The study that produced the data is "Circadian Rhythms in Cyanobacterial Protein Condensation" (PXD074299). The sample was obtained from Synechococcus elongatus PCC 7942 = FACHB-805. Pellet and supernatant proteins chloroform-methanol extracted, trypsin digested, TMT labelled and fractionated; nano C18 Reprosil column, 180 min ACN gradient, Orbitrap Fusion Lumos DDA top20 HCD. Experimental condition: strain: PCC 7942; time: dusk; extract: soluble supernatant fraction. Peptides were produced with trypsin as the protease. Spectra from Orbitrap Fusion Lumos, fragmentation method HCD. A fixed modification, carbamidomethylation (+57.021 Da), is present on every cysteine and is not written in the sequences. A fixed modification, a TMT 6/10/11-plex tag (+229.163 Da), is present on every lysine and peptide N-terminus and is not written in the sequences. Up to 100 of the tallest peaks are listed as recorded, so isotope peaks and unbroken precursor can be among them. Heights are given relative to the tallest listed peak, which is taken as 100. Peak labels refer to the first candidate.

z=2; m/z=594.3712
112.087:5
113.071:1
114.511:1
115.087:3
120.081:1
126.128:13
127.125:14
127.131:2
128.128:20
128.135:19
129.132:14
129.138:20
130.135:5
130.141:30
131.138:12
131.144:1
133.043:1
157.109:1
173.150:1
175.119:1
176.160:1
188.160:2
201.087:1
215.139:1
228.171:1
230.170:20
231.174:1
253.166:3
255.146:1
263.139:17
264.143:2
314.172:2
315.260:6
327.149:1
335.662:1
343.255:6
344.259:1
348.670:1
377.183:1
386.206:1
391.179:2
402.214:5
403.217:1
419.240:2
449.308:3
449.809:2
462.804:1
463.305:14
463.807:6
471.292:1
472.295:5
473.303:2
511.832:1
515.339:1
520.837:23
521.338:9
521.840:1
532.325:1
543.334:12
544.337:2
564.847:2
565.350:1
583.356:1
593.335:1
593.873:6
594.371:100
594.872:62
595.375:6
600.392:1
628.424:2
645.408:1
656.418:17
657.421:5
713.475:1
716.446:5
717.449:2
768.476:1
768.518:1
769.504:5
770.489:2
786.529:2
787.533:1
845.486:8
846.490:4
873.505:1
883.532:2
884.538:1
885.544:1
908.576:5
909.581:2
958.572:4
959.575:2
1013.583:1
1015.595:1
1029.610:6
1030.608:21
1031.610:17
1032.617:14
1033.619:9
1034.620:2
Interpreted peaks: R-NH3 immonium at 112.087 | F immonium at 120.081 | tag reporter at 126.128 | tag reporter at 127.125 | tag reporter at 127.131 | tag reporter at 128.128 | tag reporter at 128.135 | tag reporter at 129.132 | tag reporter at 129.138 | tag reporter at 130.135 | tag reporter at 130.141 | tag reporter at 131.138 | tag reporter at 131.144 | int EA at 201.087 | intact tag at 230.170 | intact tag+i at 231.174 | y2 at 263.139 | y2+i at 264.143 | int EAI at 314.172 | a1 at 315.260 | b1 at 343.255 | b1+i at 344.259 | y3-NH3 at 402.214 | y3-NH3+i at 403.217 | y3 at 419.240 | b6²⁺ at 463.305 | b6²⁺+i at 463.807 | b2 at 472.295 | b2+i at 473.303 | b7²⁺ at 511.832 | a3 at 515.339 | y4 at 532.325 | b3 at 543.334 | b3+i at 544.337 | precursor²⁺ at 594.371 | precursor²⁺+i at 594.872 | precursor²⁺+2i at 595.375 | a4 at 628.424 | y5 at 645.408 | b4 at 656.418 | b4+i at 657.421 | y6 at 716.446 | y6+i at 717.449 | b5 at 769.504 | y7 at 845.486 | y7+i at 846.490 | b6-NH3 at 908.576 | b6-NH3+i at 909.581
Match: IEAIIRPF
Estimated confidence: 0.99
Runners-up: none
PTMs: only the fixed ones | Precursor mass error: +0.1 ppm | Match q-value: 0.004 | Organism: Synechococcus elongatus | Peptide ends: one end was not made by the enzyme | Order not fixed by the main ion series: none